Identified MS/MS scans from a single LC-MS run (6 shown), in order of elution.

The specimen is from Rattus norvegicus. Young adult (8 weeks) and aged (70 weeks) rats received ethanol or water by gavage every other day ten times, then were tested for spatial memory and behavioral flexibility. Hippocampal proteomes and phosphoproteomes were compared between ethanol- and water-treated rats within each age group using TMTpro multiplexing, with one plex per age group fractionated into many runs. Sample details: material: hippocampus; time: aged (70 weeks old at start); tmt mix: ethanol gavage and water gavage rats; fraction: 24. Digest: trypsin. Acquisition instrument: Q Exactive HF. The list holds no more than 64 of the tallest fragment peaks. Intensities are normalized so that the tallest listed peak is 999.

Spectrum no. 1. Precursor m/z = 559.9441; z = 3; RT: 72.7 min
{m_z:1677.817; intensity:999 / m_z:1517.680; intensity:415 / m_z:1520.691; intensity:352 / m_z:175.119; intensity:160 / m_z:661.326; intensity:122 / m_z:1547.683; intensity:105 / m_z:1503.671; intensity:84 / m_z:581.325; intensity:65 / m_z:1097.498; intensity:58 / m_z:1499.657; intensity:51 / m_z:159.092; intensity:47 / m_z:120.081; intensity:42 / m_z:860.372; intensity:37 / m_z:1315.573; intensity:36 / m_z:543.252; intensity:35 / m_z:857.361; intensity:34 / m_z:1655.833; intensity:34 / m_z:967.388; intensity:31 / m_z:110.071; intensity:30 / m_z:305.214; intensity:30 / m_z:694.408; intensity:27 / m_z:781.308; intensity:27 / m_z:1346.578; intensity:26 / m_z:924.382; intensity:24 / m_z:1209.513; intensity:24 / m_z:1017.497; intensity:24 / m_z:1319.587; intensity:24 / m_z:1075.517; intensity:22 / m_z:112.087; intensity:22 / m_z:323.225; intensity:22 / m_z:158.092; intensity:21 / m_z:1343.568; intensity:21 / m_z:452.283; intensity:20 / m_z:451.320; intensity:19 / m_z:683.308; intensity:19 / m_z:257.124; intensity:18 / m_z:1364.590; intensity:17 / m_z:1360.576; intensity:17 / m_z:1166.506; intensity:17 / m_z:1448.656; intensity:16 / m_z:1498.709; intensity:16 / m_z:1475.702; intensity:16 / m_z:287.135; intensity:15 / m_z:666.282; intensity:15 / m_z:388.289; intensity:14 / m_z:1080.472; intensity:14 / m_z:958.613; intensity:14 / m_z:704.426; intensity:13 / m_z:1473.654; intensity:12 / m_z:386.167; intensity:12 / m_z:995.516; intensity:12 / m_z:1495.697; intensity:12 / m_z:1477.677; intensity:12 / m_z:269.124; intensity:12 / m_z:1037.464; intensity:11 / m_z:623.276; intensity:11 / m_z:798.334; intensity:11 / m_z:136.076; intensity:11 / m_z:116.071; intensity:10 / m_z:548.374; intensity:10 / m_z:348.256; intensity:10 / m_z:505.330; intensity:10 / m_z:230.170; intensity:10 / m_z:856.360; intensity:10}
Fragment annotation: y1 +R = 175.119, y6 = 661.326, y7 +D[+21.9819] = 798.334, y9 +IW = 1097.498, b1 +[+304.2071]-F = 452.283, b2 +E = 581.325, b3 +I = 694.408, b5 +WD[+21.9819] = 1017.497, y1-NH3 = 158.092, y2-NH3 = 287.135, y5-NH3 = 543.252, y7-NH3 = 781.308, y8-NH3 = 967.388, y9-NH3 = 1080.472, y10-NH3 = 1209.513, precursor = 1677.817, internal-AGQ = 257.124, internal-AGQE = 386.167, imm. R-NH3 = 112.087, imm. F = 120.081, imm. W = 159.092, whole tag = 305.214
Call: [+304.2071]-FEIWDTAGQER + a sodium ion in place of a proton (+21.982 Da) (site open)
Conf.: 90%
Next best: none

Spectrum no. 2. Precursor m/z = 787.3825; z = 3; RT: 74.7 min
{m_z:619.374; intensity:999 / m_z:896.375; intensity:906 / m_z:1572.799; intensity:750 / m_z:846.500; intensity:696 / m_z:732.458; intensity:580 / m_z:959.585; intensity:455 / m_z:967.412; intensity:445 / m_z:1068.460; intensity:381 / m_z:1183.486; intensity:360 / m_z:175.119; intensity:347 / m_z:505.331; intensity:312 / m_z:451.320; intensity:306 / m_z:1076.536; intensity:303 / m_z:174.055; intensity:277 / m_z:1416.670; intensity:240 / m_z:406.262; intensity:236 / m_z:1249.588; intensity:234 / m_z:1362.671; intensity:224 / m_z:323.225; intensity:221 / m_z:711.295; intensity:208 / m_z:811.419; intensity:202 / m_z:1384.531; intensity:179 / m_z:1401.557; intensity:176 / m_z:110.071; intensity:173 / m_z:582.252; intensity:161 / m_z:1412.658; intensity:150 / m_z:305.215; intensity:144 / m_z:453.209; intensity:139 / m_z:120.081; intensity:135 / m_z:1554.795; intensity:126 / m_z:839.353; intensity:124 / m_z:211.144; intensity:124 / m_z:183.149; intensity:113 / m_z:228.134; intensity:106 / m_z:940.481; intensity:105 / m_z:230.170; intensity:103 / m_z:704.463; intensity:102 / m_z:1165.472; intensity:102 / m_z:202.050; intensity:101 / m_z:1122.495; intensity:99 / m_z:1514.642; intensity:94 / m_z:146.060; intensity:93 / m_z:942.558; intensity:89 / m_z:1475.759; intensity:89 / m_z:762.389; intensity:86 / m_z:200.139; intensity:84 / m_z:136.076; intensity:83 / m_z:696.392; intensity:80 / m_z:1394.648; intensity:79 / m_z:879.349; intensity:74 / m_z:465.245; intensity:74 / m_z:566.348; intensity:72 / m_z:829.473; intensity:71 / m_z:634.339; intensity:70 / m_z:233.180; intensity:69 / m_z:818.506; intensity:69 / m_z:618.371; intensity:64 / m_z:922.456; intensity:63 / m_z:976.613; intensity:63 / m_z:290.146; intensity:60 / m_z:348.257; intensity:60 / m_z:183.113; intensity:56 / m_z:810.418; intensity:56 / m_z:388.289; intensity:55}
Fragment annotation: y1 +R = 175.119, y2 +D = 290.146, y3 +Y = 453.209, y4 +E = 582.252, y5 +E = 711.295, y6 +Q = 839.353, y7 +G = 896.375, y8 +A = 967.412, y9 +T = 1068.460, y10 +D = 1183.486, y11 +W[+31.9898] = 1401.557, y12 +L = 1514.642, b1 +[+304.2071]-T = 406.262, b2 +V = 505.331, b3 +N = 619.374, b4 +L = 732.458, b5 +N = 846.500, b6 +L = 959.585, y7-NH3 = 879.349, y10-H2O = 1165.472, y11-NH3 = 1384.531, b5-NH3 = 829.473, b6-NH3 = 942.558, a4 = 704.463, a5 = 818.506, internal-NL-CO = 200.139, internal-NL = 228.134, imm. Y = 136.076, whole tag = 305.215
Call: [+304.2071]-TVNLNLW[+31.9898]DTAGQEEYDR
Conf.: 90%
Next best: none

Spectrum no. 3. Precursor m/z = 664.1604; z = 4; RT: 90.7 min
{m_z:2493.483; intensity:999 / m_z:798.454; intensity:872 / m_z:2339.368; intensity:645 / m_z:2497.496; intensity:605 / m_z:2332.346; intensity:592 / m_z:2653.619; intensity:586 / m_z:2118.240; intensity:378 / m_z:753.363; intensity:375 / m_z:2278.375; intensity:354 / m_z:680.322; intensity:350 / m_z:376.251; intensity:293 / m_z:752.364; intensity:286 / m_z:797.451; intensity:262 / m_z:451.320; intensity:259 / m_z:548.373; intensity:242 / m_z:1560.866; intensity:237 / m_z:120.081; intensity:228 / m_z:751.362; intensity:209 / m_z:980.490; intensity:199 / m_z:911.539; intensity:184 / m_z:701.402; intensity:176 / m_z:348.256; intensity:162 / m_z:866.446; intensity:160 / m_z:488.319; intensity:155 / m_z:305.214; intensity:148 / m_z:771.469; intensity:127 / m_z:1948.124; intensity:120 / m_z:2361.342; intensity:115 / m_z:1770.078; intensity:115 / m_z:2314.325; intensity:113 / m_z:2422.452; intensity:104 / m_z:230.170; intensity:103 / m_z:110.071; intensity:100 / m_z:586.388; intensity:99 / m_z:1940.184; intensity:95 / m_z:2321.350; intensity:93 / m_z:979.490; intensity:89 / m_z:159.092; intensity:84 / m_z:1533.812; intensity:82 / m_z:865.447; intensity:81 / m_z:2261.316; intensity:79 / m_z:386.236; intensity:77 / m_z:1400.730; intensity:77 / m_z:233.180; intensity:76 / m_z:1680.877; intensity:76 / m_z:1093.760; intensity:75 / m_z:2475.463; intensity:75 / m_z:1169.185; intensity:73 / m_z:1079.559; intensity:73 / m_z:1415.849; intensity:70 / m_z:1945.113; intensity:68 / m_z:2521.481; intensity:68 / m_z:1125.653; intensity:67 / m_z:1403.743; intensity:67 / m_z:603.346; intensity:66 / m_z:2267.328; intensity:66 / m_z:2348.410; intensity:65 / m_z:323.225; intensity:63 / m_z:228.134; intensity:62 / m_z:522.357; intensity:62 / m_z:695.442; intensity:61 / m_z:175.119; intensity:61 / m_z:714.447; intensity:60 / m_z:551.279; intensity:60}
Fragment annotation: y1 +K[+304.2071] = 451.320, y2 +P = 548.373, y4 +LK[+304.2071] = 1093.760, y7 +GQD[+21.9819] = 1415.849, y10 +LQL = 1770.078, y12 +GI = 1940.184, y15 +PLQ = 2278.375, b1 +[+304.2071]-A = 376.251, b3 +PL = 586.388, b4 +Q = 714.447, b5 +G = 771.469, b12 = 1560.866, a1 = 348.256, precursor = 2653.619, whole tag = 305.214
Call: [+304.2071]-APLQGILQLGQDLK[+304.2071]PK[+304.2071] and a sodium ion in place of a proton (+21.982 Da), position not fixed by the fragments
Conf.: 90%
Next best: none

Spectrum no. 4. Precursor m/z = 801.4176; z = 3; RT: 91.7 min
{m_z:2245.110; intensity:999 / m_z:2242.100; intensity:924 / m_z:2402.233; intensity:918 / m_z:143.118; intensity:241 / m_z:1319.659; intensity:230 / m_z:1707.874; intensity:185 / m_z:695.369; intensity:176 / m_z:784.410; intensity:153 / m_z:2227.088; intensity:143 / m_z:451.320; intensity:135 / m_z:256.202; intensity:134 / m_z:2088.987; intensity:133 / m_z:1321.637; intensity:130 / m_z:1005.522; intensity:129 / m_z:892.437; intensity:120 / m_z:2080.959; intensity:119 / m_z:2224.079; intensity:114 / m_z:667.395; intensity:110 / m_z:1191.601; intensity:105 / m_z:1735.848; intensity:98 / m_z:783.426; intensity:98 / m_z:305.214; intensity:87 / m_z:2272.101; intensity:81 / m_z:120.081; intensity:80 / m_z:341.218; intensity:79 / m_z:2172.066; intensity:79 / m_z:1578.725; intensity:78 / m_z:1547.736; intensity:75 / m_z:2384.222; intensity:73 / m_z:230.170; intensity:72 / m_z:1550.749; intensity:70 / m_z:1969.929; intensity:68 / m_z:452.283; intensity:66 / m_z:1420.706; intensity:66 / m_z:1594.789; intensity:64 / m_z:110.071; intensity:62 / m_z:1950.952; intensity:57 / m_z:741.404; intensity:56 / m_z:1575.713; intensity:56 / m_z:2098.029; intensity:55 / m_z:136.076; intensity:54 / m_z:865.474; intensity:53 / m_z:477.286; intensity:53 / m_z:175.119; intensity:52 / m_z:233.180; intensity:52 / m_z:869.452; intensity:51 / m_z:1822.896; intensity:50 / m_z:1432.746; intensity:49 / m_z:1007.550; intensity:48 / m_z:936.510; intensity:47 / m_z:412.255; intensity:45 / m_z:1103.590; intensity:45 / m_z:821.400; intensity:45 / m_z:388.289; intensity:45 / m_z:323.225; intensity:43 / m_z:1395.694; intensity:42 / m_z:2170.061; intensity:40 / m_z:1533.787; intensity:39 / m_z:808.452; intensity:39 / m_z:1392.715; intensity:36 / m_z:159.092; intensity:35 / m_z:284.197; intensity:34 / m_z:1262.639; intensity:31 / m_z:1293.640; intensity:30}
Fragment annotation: y1 +K[+304.2071] = 451.320, y3 +SE = 667.395, y5 +SD = 869.452, y9 = 1395.694, y12 +GAA = 1594.789, y13 +L = 1707.874, y15 +QD = 1950.952, b1 +[+304.2071]-F = 452.283, b3 +QD = 695.369, b4 +L = 808.452, b5 +G = 865.474, b6 +A = 936.510, b7 +A = 1007.550, b9 +YE[+21.9819] = 1321.637, b10 +V = 1420.706, b11 +L = 1533.787, b13 +SD = 1735.848, b14 +S = 1822.896, a9 = 1293.640, a10 = 1392.715, precursor = 2402.233, imm. F = 120.081, imm. Y = 136.076, whole tag = 305.214
Call: [+304.2071]-FQDLGAAYEVLSDSEK[+304.2071] + a sodium ion in place of a proton (+21.982 Da) (site open)
Conf.: 90%
Next best: none

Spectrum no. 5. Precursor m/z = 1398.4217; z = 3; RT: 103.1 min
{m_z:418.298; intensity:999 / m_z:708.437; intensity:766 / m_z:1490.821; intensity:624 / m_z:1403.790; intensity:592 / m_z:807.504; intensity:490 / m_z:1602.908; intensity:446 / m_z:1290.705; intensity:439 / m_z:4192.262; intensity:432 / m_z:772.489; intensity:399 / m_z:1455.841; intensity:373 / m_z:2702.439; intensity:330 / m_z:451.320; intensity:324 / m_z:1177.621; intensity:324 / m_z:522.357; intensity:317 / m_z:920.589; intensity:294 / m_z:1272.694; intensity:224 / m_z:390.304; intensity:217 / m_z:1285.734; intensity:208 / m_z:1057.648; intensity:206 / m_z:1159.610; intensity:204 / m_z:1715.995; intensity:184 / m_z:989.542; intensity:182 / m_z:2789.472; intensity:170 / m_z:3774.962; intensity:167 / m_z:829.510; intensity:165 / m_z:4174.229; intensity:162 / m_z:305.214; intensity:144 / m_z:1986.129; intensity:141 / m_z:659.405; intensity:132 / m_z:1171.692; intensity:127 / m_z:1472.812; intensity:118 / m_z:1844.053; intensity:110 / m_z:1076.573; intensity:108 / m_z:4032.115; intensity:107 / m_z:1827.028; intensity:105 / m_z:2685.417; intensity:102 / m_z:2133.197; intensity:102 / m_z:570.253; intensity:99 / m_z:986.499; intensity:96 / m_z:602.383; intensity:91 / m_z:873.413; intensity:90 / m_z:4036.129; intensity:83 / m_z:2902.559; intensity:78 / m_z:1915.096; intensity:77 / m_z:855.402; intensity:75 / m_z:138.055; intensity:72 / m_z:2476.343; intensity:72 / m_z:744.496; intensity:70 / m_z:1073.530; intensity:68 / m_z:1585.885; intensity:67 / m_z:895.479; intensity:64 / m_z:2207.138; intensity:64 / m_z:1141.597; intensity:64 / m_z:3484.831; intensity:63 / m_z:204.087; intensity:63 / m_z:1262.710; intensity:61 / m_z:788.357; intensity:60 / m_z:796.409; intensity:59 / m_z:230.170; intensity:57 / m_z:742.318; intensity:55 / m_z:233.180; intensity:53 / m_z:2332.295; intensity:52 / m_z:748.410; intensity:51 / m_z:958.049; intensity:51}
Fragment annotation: y1 +K[+304.2071] = 451.320, y2 +A = 522.357, y3 +W = 708.437, y4 +V = 807.504, y5 +L = 920.589, y6 +H = 1057.648, y7 +N = 1171.692, y8 +N = 1285.734, y10 +GL = 1455.841, y11 +F = 1602.908, y12 +I = 1715.995, y13 +Q = 1844.053, y14 +A = 1915.096, y14++ = 958.049, y15 +A = 1986.129, y16 +F = 2133.197, y18 +AQ = 2332.295, y20 +GS = 2476.343, y22 +PE = 2702.439, y23 +S = 2789.472, y24 +L = 2902.559, y33 = 3774.962, b1 +[+304.2071]-L = 418.298, b3 +PS = 602.383, b4 +G = 659.405, b5 +I = 772.489, b6 +G = 829.510, b7 +C[+57.0215] = 989.542, b8 +S = 1076.573, b9 +T = 1177.621, b10 +I = 1290.705, b11 +L = 1403.790, b12 +S = 1490.821, b19 = 2207.138, b31 = 3484.831, y11-NH3 = 1585.885, y13-NH3 = 1827.028, y22-NH3 = 2685.417, b9-H2O = 1159.610, b10-H2O = 1272.694, b12-H2O = 1472.812, a1 = 390.304, a5 = 744.496, a10 = 1262.710, precursor = 4192.262, internal-PEGSAQ = 570.253, whole tag = 305.214
Call: [+304.2071]-LPSGIGC[+57.0215]STILSPEGSAQFAAQIFGLNNHLVWAK[+304.2071] via the M+1 peak
Conf.: 99%
Next best: none

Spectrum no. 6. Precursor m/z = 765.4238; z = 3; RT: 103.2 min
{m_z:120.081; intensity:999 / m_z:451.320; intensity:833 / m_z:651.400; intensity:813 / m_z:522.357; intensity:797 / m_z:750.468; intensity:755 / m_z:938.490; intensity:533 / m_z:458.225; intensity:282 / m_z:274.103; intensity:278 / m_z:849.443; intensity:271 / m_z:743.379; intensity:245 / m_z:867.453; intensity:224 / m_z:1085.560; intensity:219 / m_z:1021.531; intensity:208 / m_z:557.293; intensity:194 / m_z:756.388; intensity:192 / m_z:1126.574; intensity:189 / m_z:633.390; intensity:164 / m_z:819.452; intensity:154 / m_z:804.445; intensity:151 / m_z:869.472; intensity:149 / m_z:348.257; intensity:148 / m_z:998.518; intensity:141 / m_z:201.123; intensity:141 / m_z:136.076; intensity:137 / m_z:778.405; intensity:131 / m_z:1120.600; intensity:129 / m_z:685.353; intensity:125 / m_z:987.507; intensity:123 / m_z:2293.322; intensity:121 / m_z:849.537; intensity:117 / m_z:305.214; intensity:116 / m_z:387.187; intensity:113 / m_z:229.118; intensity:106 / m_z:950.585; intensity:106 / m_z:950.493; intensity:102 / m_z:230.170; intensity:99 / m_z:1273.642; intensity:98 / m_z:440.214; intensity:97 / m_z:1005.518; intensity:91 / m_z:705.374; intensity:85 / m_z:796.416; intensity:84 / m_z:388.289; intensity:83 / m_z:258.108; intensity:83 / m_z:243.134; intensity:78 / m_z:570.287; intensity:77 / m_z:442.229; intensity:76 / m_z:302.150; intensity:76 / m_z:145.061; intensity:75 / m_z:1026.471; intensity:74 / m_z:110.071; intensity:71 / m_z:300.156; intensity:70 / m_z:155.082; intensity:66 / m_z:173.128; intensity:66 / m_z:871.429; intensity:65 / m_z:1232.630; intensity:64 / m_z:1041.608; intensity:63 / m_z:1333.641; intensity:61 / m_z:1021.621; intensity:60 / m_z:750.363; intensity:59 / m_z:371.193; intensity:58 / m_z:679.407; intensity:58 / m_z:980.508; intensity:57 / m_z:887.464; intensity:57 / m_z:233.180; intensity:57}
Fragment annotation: y1 +K[+304.2071] = 451.320, y2 +A = 522.357, y3 +E = 651.400, y4 +V = 750.468, y5 +V = 849.537, y6 +T = 950.585, y7 +A = 1021.621, b2 +SG = 145.061, b3 +E = 274.103, b4 +L = 387.187, b5 +A = 458.225, b6 +V = 557.293, b7 +Q = 685.353, b8 +A = 756.388, b9 +L = 869.472, b10 +E = 998.518, b11 +Q = 1126.574, b12 +F = 1273.642, y3-H2O = 633.390, b5-H2O = 440.214, b10-H2O = 980.508, internal-TV-CO = 173.128, internal-TV = 201.123, internal-VE = 229.118, internal-EL = 243.134, internal-EQ = 258.108, internal-GEL = 300.156, internal-LEQ = 371.193, internal-QALE = 442.229, imm. F = 120.081, whole tag = 305.214
Call: SGELAVQALEQFATVVEAK[+304.2071]
Conf.: 99%
Next best: none